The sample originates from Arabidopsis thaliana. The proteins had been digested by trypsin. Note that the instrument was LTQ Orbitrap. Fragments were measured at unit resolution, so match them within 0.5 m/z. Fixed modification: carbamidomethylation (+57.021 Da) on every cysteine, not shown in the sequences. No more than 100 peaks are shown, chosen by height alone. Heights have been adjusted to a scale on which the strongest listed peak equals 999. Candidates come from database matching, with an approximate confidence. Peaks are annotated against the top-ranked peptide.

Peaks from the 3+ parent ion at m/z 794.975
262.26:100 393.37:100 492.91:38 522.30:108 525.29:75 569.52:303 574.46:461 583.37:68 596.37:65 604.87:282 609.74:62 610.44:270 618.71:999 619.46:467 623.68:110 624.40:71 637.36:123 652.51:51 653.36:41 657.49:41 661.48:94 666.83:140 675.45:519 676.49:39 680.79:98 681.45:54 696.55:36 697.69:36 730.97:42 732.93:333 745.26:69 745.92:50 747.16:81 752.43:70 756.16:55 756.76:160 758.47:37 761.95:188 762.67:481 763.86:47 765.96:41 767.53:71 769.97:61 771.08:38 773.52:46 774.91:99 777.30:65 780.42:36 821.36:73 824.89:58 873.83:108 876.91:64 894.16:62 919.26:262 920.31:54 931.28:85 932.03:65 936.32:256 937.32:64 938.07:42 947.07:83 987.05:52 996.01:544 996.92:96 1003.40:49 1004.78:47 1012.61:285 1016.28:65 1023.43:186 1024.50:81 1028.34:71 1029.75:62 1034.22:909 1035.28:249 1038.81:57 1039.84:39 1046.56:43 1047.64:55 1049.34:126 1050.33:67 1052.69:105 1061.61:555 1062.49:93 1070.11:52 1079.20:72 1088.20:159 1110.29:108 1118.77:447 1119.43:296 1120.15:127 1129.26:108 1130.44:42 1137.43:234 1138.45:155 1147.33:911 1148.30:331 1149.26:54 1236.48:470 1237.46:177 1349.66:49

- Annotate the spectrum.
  [(522.30, "y4"), (919.26, "y7 +S(+79.97)DD"), (1034.22, "y8 +D"), (1147.33, "y9 +I"), (574.46, "y9²⁺"), (623.68, "y10²⁺ +V"), (680.79, "y11²⁺ +N"), (745.26, "y12²⁺ +E"), (1088.20, "y17²⁺"), (747.16, "b6"), (1023.43, "b8 +FE"), (1137.43, "b9 +N"), (569.52, "b9²⁺"), (1236.48, "b10 +V"), (618.71, "b10²⁺"), (1349.66, "b11 +I"), (675.45, "b11²⁺"), (732.93, "b12²⁺ +D"), (873.83, "b14²⁺ +S(+79.97)D"), (931.28, "b15²⁺ +D"), (996.01, "b16²⁺ +E"), (1061.61, "b17²⁺ +M"), (1118.77, "b18²⁺ +D"), (821.36, "y7-H3PO4"), (936.32, "y8-H3PO4"), (1016.28, "y8-H2O"), (1049.34, "y9-H3PO4"), (525.29, "y9-H3PO4²⁺"), (769.97, "y13-H3PO4²⁺"), (767.53, "b13-H3PO4²⁺"), (824.89, "b14-H3PO4²⁺"), (947.07, "b16-H3PO4²⁺"), (1012.61, "b17-H3PO4²⁺"), (1070.11, "b18-H3PO4²⁺"), (762.67, "prec-H3PO4³⁺"), (920.31, "y7 M+1"), (937.32, "y8-H3PO4 M+1"), (1024.50, "b8 M+1"), (1035.28, "y8 M+1"), (1050.33, "y9-H3PO4 M+1"), (1138.45, "b9 M+1"), (1148.30, "y9 M+1"), (1237.46, "b10 M+1")]

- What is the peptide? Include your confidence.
  AHPYYDFENVIDS(+79.97)DDEMDK [high]

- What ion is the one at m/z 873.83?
  The peak at m/z 873.83 belongs to b14²⁺, i.e. the first 14 residues (AHPYYDFENVIDSD), charge 2+.

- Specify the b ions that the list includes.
  b6, b8, b9, b10, b11, b12, b14, b15, b16, b17 and b18.